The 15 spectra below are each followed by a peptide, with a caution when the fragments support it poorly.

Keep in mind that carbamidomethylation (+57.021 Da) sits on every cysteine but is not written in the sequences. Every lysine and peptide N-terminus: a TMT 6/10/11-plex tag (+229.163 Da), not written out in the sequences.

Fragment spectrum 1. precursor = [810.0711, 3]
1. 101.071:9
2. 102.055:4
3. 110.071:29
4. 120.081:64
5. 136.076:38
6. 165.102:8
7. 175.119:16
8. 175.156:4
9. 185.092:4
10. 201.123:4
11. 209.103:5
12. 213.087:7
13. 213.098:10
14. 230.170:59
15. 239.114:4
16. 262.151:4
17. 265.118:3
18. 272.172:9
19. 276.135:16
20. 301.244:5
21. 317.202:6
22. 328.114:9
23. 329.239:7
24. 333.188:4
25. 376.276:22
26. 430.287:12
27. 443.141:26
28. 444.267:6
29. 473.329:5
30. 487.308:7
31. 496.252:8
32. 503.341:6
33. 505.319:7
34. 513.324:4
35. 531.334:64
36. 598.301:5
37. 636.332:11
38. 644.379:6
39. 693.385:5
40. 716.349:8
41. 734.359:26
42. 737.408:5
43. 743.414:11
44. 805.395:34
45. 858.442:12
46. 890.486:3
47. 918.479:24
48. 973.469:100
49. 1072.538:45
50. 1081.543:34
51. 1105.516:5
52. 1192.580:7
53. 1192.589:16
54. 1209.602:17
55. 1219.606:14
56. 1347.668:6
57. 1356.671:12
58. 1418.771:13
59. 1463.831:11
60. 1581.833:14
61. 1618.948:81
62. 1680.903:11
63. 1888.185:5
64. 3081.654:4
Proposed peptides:
1. SLTPDDDVFQYLAHTYASR (confidence 0.99)
Calculated monoisotopic mass: 2427.1909 Da
Protein: Carboxypeptidase M (CPM, P14384)
Taxon: Homo sapiens
Peak assignments: 973.469 is b7, 531.334 is b3, 120.081 is imm. F, 230.170 is whole tag, 1072.538 is b8, 136.076 is imm. Y, 805.395 is y7, 1081.543 is y9, 110.071 is imm. H, 443.141 is PDDD internal, 734.359 is y6, 918.479 is y8, 1209.602 is y10, 276.135 is FQ internal, 175.119 is y1, 1219.606 is b9, 430.287 is b2, 858.442 is b6, 1356.671 is y11, 743.414 is b5, 328.114 is PDD internal, 101.071 is imm. Q, 716.349 is y6-H2O, 496.252 is y4, 213.087 is PD internal, 1192.580 is y10-NH3, 1347.668 is b10, 317.202 is b1, 503.341 is a3, 209.103 is AH internal, 333.188 is y3, 513.324 is b3-H2O, 239.114 is HT internal, 262.151 is y2, 185.092 is PD-CO internal, 265.118 is TY internal

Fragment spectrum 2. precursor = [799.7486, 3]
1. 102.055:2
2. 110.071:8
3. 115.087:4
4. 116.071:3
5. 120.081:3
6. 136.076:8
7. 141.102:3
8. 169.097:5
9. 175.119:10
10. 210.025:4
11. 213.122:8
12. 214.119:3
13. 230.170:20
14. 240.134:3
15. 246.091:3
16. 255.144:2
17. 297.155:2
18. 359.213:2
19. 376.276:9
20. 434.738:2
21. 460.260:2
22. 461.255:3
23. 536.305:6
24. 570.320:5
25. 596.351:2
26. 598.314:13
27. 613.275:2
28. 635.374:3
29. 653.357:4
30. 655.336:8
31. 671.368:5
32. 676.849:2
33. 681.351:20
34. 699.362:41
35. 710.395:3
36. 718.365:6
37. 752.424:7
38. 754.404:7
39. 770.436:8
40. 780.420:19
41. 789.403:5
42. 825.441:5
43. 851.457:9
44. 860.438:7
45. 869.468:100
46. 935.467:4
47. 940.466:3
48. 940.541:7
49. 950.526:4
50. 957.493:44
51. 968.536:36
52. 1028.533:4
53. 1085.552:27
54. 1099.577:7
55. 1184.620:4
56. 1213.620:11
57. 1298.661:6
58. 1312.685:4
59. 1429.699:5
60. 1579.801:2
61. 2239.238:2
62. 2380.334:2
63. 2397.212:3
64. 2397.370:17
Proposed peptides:
1. SGSHTVAVMNVGAPAAGMNAAVR (confidence 0.99)
Calculated monoisotopic mass: 2396.2256 Da
Protein: ATP-dependent 6-phosphofructokinase, muscle type (PFKM, P08237)
Taxon: Homo sapiens
Peak assignments: 869.468 is b7, 957.493 is y10, 699.362 is b5, 968.536 is b8, 1085.552 is y12, 681.351 is b5-H2O, 230.170 is whole tag, 780.420 is b6-H2O, 598.314 is b4, 1213.620 is b10, 175.119 is y1, 851.457 is b7-H2O, 110.071 is imm. H, 1099.577 is b9, 860.438 is y9, 940.541 is a8, 1298.661 is y14, 718.365 is y7, 570.320 is a4, 1429.699 is y15, 169.097 is AP internal, 671.368 is a5, 789.403 is y8, 950.526 is b8-H2O, 1312.685 is b11, 1184.620 is y13, 1028.533 is y11, 141.102 is AP-CO internal, 246.091 is MN internal, 461.255 is b3, 214.119 is NV internal, 940.466 is y10-NH3, 240.134 is APA internal, 297.155 is GAPA internal, 676.849 is b12-NH3++

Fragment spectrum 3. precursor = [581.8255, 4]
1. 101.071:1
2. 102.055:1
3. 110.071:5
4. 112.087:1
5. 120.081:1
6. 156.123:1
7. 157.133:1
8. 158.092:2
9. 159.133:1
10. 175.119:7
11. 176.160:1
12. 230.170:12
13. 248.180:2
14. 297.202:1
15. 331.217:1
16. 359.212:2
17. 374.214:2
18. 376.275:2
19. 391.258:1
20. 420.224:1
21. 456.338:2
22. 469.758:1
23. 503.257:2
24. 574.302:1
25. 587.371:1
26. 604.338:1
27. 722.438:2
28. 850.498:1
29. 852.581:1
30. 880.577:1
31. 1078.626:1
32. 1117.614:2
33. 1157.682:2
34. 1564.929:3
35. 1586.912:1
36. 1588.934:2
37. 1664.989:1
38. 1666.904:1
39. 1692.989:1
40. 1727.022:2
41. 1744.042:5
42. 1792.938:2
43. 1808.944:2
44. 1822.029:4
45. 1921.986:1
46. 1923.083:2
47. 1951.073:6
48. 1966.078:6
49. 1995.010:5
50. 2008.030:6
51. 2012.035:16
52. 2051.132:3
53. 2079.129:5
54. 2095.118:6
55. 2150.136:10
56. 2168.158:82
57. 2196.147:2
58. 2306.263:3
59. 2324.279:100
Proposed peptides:
1. ESQFKEKQEEQAR (confidence 0.99)
Calculated monoisotopic mass: 2323.2741 Da
Protein: Laminin subunit beta-1 (LAMB1, P07942)
Taxon: Homo sapiens
Peak assignments: 2324.279 is precursor, 230.170 is whole tag, 175.119 is y1, 1966.078 is y12, 1951.073 is b10, 2079.129 is b11, 1822.029 is b9, 1564.929 is b7, 2051.132 is a11, 1923.083 is a10, 359.212 is b1, 1117.614 is y7, 158.092 is y1-NH3, 374.214 is y3, 503.257 is y4, 1692.989 is b8, 574.302 is b3, 112.087 is imm. R-NH3, 120.081 is imm. F, 604.338 is b6++, 1664.989 is a8, 102.055 is imm. E, 331.217 is a1, 101.071 is imm. Q, 1078.626 is b5

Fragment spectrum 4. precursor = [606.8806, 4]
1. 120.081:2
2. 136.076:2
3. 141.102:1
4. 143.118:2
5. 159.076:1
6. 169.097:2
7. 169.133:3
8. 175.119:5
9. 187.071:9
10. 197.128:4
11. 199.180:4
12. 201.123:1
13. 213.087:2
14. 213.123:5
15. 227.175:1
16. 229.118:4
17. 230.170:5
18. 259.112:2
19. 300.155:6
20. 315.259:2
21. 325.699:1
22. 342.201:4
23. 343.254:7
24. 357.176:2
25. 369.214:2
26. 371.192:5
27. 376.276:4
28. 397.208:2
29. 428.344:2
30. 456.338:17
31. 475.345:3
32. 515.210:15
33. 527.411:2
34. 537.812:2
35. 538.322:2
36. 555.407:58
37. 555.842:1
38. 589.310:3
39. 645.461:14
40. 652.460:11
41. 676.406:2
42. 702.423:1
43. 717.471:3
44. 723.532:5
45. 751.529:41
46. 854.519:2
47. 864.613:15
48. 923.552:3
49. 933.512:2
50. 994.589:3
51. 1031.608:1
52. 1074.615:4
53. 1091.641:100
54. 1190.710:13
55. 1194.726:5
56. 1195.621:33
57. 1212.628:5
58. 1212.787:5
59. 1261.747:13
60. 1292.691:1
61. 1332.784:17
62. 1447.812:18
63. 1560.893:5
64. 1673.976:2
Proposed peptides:
1. LIVPVLLDAAVPAYDKIR (confidence 0.99)
Calculated monoisotopic mass: 2423.4921 Da
Protein: Syntaxin-binding protein 2 (STXBP2, Q15833)
Taxon: Homo sapiens
Peak assignments: 1091.641 is y7, 555.407 is b3, 751.529 is b5, 1447.812 is y11, 1332.784 is y10, 456.338 is b2, 864.613 is b6, 645.461 is y3, 1261.747 is y9, 1190.710 is y8, 652.460 is b4, 187.071 is DA internal, 343.254 is b1, 300.155 is LDA internal, 175.119 is y1, 1560.893 is y12, 723.532 is a5, 230.170 is whole tag, 371.192 is LDAA internal, 342.201 is LLD internal, 229.118 is LD internal, 1074.615 is y7-NH3, 197.128 is VP internal, 199.180 is LL-CO internal, 169.133 is VP-CO internal, 994.589 is y6, 923.552 is y5, 538.322 is PVLLD internal, 136.076 is imm. Y, 428.344 is a2, 527.411 is a3, 537.812 is y7-NH3++, 1673.976 is y13, 169.097 is PA internal, 315.259 is a1, 357.176 is DAAV internal, 159.076 is DA-CO internal, 201.123 is LD-CO internal, 227.175 is LL internal, 141.102 is PA-CO internal

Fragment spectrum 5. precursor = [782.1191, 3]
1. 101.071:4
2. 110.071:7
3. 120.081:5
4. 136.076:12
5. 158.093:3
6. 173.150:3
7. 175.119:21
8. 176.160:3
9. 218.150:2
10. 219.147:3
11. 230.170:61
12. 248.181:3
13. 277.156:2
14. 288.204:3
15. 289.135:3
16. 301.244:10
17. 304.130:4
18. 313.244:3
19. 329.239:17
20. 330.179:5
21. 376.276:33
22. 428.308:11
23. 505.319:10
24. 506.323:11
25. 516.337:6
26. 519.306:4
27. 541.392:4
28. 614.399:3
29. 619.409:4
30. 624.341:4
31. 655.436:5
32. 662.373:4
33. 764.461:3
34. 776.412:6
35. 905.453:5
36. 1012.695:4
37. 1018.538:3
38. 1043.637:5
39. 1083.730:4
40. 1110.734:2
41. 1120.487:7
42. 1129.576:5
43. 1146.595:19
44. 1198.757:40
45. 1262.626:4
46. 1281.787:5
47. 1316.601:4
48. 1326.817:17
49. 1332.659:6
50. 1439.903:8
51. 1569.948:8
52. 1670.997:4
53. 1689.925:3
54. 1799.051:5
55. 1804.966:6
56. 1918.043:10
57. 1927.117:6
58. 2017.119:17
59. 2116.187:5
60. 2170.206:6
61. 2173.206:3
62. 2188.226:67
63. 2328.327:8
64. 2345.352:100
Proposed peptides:
1. VVLNKADQIETQQLMR (confidence 0.99)
Calculated monoisotopic mass: 2343.3350 Da
Peak assignments: 230.170 is whole tag, 1198.757 is b7, 175.119 is y1, 1146.595 is y9, 1326.817 is b8, 329.239 is b1, 428.308 is b2, 301.244 is a1, 1439.903 is b9, 1332.659 is y11, 776.412 is y6, 655.436 is b4, 905.453 is y7, 1129.576 is y9-NH3, 1083.730 is b6, 541.392 is b3, 101.071 is imm. Q, 1012.695 is b5, 1018.538 is y8, 289.135 is y2-NH3, 158.093 is y1-NH3, 1689.925 is y12

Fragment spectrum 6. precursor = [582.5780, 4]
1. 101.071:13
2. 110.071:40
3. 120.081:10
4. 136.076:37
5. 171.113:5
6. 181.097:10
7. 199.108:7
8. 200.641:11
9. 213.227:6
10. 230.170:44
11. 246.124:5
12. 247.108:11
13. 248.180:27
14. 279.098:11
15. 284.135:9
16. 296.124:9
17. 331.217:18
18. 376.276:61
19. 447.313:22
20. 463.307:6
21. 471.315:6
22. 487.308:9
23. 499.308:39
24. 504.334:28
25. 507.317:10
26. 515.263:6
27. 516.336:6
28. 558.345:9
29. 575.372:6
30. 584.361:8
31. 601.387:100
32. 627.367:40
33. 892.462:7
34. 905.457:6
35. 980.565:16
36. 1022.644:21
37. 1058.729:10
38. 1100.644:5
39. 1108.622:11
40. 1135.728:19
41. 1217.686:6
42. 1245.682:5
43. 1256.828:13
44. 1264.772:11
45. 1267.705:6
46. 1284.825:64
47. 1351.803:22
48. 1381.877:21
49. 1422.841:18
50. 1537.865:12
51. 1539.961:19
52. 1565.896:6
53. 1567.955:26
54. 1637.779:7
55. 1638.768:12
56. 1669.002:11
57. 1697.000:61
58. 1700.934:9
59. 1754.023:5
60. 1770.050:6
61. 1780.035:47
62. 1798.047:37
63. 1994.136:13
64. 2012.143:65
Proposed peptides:
1. TPAQYDASELKASMK (confidence 0.99)
Calculated monoisotopic mass: 2326.2811 Da
Peak assignments: 376.276 is y1, 230.170 is whole tag, 627.367 is b4, 499.308 is b3, 136.076 is imm. Y, 1351.803 is y8, 1022.644 is y5, 1135.728 is y6, 331.217 is b1, 1422.841 is y9, 101.071 is imm. Q, 1537.865 is y10, 1264.772 is y7, 507.317 is y2, 1700.934 is y11, 471.315 is a3, 905.457 is b6, 516.336 is KAS internal

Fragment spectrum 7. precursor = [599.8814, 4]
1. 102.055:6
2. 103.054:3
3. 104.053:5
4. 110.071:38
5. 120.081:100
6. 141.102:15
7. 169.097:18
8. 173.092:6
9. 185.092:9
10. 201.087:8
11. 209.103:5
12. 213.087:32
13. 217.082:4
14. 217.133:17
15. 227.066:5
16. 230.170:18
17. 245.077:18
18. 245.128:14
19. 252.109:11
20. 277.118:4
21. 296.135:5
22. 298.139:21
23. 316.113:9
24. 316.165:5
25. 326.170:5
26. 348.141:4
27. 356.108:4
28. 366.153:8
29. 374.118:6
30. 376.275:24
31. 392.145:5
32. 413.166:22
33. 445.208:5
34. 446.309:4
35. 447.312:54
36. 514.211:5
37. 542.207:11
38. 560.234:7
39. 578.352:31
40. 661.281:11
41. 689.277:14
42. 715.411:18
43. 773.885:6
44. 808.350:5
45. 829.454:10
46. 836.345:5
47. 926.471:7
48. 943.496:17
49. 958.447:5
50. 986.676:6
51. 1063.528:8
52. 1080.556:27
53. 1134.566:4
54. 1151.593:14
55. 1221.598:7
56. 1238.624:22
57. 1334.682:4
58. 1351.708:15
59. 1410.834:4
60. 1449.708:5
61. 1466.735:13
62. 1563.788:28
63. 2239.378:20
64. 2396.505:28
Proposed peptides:
1. VDLKGPQVDVKGPK (confidence 0.60)
Peak assignments: 2396.505 is precursor, 376.275 is y1, 230.170 is whole tag, 986.676 is y5, 1410.834 is b9

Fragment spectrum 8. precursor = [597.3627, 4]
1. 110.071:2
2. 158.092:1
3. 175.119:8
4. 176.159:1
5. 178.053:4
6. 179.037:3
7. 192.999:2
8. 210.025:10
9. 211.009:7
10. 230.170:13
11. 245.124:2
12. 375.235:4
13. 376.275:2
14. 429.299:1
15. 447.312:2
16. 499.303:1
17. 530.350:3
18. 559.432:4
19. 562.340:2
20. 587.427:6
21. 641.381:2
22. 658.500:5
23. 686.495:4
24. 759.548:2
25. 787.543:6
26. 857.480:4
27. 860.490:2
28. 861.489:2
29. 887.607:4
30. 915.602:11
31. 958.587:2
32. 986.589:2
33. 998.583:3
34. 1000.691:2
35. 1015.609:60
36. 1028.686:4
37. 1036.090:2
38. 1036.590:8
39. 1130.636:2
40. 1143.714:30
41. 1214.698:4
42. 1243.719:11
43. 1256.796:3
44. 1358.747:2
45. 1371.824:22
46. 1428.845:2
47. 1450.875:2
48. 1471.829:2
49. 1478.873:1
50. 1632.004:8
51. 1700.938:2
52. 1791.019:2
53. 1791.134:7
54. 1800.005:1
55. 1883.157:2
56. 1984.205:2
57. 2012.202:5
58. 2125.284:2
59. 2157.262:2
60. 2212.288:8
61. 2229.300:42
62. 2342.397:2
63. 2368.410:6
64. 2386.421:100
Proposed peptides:
1. KVTQLDLDGPKELSR (confidence 0.99)
Calculated monoisotopic mass: 2385.4200 Da
Protein: 28 kDa heat- and acid-stable phosphoprotein (PDAP1, Q13442)
Taxon: Homo sapiens
Peak assignments: 2386.421 is precursor, 1015.609 is y7, 1143.714 is b6, 1371.824 is b8, 230.170 is whole tag, 1243.719 is y9, 915.602 is b4, 175.119 is y1, 587.427 is b1, 787.543 is b3, 2012.202 is b12, 658.500 is a2, 559.432 is a1, 686.495 is b2, 1028.686 is b5, 887.607 is a4, 375.235 is y3, 1256.796 is b7, 998.583 is y7-NH3, 1358.747 is y10, 641.381 is GPKE internal, 1883.157 is b11, 1428.845 is b9, 1130.636 is y8, 759.548 is a3, 1471.829 is y11, 1984.205 is a12, 1700.938 is y13, 958.587 is y6, 1000.691 is a5, 2125.284 is b13, 245.124 is y2-NH3, 158.092 is y1-NH3, 499.303 is y7-H2O++, 1800.005 is y14

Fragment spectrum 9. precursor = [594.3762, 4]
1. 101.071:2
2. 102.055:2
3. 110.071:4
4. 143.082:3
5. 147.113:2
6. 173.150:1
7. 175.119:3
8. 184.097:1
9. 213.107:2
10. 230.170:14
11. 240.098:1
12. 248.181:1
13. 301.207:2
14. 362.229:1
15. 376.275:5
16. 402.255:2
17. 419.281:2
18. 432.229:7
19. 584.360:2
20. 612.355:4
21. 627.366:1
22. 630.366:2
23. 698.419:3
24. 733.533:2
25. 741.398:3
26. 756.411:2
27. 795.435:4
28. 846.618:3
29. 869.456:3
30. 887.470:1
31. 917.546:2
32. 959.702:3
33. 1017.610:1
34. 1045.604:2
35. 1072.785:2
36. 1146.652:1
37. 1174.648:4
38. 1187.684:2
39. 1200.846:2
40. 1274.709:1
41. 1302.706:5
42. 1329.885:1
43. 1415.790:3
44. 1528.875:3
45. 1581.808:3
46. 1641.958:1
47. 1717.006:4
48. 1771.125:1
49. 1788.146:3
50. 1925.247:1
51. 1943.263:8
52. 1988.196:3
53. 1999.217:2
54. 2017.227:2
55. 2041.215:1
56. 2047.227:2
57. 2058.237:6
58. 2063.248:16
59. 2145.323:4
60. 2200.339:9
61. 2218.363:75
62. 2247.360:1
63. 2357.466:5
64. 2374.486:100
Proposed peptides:
1. SDQKQEQLLLKK (confidence 0.99)
Calculated monoisotopic mass: 2373.4767 Da
Protein: Signal transducer and activator of transcription 1-alpha/beta (STAT1, P42224)
Taxon: Homo sapiens
Peak assignments: 2374.486 is precursor, 230.170 is whole tag, 1943.263 is y10, 432.229 is b2, 376.275 is y1, 1302.706 is b7, 1174.648 is b6, 959.702 is y4, 1528.875 is b9, 846.618 is y3, 1415.790 is b8, 1045.604 is b5, 917.546 is b4, 733.533 is y2, 1072.785 is y5, 102.055 is imm. E, 1200.846 is y6, 101.071 is imm. Q, 1999.217 is b11, 1925.247 is y10-H2O, 1146.652 is a6, 1274.709 is a7, 1017.610 is a5, 1329.885 is y7, 1641.958 is b10

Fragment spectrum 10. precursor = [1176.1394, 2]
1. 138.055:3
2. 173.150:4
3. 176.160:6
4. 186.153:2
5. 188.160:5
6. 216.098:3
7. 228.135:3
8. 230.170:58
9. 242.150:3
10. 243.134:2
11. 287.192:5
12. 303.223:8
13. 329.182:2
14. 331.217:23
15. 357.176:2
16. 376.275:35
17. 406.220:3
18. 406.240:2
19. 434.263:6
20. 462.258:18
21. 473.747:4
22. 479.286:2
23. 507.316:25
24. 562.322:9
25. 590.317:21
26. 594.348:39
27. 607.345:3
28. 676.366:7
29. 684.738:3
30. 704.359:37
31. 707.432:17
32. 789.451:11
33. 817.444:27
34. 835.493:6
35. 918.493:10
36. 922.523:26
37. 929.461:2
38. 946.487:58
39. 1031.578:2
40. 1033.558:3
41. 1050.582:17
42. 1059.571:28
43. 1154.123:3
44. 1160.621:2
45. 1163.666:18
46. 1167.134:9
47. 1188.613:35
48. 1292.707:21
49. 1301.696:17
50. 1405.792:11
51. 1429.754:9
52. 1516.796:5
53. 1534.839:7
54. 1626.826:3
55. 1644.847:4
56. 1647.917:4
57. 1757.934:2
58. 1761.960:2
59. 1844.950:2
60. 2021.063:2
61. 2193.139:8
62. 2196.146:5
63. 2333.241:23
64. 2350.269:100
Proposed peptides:
1. TMQNLEIELQSQLSMK (confidence 0.99)
Calculated monoisotopic mass: 2350.2642 Da
Protein: Keratin, type I cytoskeletal 14 (KRT14, P02533)
Taxon: Homo sapiens
Peak assignments: 946.487 is b6, 230.170 is whole tag, 594.348 is y3, 704.359 is b4, 376.275 is y1, 1188.613 is b8, 1059.571 is b7, 817.444 is b5, 922.523 is y6, 507.316 is y2, 331.217 is b1, 590.317 is b3, 1292.707 is y9, 1163.666 is y8, 462.258 is b2, 1301.696 is b9, 1050.582 is y7, 707.432 is y4, 789.451 is a5, 1405.792 is y10, 918.493 is a6, 1429.754 is b10, 1167.134 is precursor-H2O++, 562.322 is a3, 303.223 is a1, 676.366 is a4, 1534.839 is y11, 434.263 is a2, 835.493 is y5, 1516.796 is b11, 1647.917 is y12, 1644.847 is b12, 216.098 is QS internal, 228.135 is NL internal, 242.150 is LQ internal, 1033.558 is y7-NH3, 1626.826 is b12-H2O, 1844.950 is b14, 929.461 is b6-NH3, 243.134 is LE internal, 1761.960 is y13, 1031.578 is a7, 1160.621 is a8, 1757.934 is b13, 2021.063 is y15, 329.182 is LQS internal, 357.176 is NLE internal

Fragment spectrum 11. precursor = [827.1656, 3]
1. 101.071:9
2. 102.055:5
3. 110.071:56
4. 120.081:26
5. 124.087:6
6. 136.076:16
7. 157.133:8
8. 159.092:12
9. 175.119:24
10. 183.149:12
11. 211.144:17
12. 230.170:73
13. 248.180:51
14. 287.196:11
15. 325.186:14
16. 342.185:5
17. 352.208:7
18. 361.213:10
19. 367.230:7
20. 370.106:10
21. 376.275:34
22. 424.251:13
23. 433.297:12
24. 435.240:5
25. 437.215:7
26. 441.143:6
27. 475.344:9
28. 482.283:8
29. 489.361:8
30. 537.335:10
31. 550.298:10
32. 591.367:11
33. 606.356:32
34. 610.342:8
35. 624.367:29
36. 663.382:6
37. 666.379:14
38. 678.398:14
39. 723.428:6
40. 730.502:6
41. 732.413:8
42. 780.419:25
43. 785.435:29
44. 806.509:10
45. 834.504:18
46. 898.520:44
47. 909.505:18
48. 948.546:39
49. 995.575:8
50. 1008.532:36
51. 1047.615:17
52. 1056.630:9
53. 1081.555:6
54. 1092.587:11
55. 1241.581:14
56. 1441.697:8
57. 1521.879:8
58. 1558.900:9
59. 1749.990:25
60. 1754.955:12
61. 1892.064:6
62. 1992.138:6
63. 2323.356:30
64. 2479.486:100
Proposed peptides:
1. GHGLQELKAELDAAVLK (confidence 0.90)
Calculated monoisotopic mass: 2478.4778 Da
Protein: Putative GTP-binding protein 6 (GTPBP6, O43824)
Taxon: Homo sapiens
Peak assignments: 2479.486 is precursor, 230.170 is whole tag, 110.071 is imm. H, 376.275 is y1, 1749.990 is b12, 424.251 is b2, 806.509 is y11-NH3++, 101.071 is imm. Q, 489.361 is y2, 1521.879 is b10, 1892.064 is b14, 730.502 is y5, 102.055 is imm. E

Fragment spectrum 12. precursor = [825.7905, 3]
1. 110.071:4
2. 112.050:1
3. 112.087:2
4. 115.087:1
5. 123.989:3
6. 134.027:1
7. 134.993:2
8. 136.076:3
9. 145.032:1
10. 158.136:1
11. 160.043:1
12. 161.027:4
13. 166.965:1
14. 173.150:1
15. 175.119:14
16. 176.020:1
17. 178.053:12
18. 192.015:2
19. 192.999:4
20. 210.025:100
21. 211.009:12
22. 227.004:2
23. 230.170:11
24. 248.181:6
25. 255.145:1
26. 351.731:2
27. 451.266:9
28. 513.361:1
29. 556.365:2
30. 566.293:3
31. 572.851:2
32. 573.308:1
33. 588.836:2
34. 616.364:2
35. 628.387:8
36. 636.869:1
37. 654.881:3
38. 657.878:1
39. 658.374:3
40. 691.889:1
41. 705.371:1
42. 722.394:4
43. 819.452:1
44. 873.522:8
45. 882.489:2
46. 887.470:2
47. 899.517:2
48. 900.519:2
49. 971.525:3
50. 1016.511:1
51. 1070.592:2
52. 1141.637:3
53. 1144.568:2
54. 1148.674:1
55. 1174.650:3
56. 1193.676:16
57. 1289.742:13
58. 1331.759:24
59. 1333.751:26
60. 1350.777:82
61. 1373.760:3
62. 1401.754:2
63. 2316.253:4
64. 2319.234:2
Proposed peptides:
1. TAKDALSSVQESQVAQQAR (confidence 0.90)
Calculated monoisotopic mass: 2474.3495 Da
Protein: Apolipoprotein C-III (APOC3, P02656)
Taxon: Homo sapiens
Peak assignments: 175.119 is y1, 230.170 is whole tag, 887.470 is y8, 1144.568 is y10, 112.087 is imm. R-NH3, 1016.511 is y9, 573.308 is y5

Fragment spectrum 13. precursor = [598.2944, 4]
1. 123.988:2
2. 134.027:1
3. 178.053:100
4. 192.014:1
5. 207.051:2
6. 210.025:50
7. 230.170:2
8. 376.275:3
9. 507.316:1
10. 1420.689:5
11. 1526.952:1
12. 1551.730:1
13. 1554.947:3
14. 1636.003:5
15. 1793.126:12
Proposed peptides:
1. LAEQAERYDDMATCMK (confidence 0.90)
Calculated monoisotopic mass: 2389.1482 Da
Protein: 14-3-3 protein theta (YWHAQ, P27348)
Taxon: Homo sapiens
Peak assignments: 1420.689 is b10, 376.275 is y1, 230.170 is whole tag, 507.316 is y2, 1551.730 is b11

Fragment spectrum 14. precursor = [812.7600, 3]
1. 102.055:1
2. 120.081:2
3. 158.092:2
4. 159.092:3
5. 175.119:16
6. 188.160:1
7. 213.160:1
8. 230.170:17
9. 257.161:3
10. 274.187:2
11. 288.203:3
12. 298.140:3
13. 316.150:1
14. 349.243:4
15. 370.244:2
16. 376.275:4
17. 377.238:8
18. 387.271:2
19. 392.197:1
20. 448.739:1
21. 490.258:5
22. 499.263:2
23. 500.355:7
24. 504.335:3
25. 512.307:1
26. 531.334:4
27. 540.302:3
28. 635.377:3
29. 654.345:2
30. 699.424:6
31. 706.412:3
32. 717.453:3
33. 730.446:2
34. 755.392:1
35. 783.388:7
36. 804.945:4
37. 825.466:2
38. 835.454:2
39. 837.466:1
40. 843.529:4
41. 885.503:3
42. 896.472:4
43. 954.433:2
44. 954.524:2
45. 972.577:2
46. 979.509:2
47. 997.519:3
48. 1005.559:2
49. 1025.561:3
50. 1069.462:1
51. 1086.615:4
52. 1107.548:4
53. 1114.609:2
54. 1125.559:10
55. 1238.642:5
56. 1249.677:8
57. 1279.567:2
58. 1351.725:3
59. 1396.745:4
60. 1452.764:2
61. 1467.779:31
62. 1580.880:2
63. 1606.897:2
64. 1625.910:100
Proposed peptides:
1. TSLPAWSAAMDAGLEAMQK (confidence 0.90)
Calculated monoisotopic mass: 2435.2594 Da
Protein: Triokinase/FMN cyclase (TKFC, Q3LXA3)
Taxon: Homo sapiens
Peak assignments: 230.170 is whole tag, 699.424 is b5, 376.275 is y1, 531.334 is b3, 1086.615 is a9, 1025.561 is b8-H2O, 159.092 is imm. W, 635.377 is y3, 885.503 is b6, 504.335 is y2, 706.412 is y4, 954.524 is b7-H2O, 835.454 is y5, 1005.559 is y7, 1114.609 is b9, 102.055 is imm. E

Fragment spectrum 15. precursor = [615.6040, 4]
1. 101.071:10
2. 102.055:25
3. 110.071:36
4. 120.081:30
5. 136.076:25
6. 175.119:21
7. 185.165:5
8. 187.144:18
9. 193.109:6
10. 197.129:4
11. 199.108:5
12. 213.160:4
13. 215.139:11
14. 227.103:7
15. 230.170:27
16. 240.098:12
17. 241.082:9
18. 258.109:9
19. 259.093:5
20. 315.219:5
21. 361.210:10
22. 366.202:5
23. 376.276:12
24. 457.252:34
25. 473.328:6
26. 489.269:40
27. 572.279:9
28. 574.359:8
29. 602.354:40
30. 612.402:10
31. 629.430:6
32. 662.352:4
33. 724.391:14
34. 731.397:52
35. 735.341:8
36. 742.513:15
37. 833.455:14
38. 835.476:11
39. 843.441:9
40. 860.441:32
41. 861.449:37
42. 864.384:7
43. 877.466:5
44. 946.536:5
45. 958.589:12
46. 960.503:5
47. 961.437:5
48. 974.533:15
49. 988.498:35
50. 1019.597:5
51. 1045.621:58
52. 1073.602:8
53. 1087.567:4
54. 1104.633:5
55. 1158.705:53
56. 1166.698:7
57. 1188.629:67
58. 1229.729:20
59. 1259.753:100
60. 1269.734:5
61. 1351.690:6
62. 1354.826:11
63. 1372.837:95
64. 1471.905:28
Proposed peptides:
1. MQLEEQVLTISSEIPKR (confidence 0.99)
Calculated monoisotopic mass: 2458.3871 Da
Protein: RAD50-interacting protein 1 (RINT1, Q6NUQ1)
Taxon: Homo sapiens
Peak assignments: 1259.753 is y9, 1372.837 is y10, 1045.621 is y7, 1158.705 is y8, 731.397 is b4, 489.269 is b2, 602.354 is b3, 988.498 is b6, 860.441 is b5, 1471.905 is y11, 230.170 is whole tag, 102.055 is imm. E, 175.119 is y1, 187.144 is LT-CO internal, 742.513 is y4, 958.589 is y6, 240.098 is EQ-H2O internal, 1354.826 is y10-H2O, 215.139 is LT internal, 101.071 is imm. Q, 361.210 is b1, 612.402 is y3-NH3, 241.082 is EE-H2O internal, 258.109 is EQ internal, 574.359 is a3, 629.430 is y3, 315.219 is y3++, 960.503 is a6, 259.093 is EE internal, 185.165 is VL-CO internal, 197.129 is LT-H2O internal, 213.160 is VL internal, 1087.567 is b7

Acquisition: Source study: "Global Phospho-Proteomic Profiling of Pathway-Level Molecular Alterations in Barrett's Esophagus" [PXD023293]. The sample is from Homo sapiens. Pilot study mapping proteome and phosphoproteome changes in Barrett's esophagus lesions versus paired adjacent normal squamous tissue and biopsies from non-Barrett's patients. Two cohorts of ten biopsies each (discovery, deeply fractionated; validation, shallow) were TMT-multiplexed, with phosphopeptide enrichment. Peptides were produced with trypsin as the protease. The data come from Q Exactive HF-X. These are deconvoluted peaks, so an ion of higher charge, the precursor included, can appear at its 1+ m/z.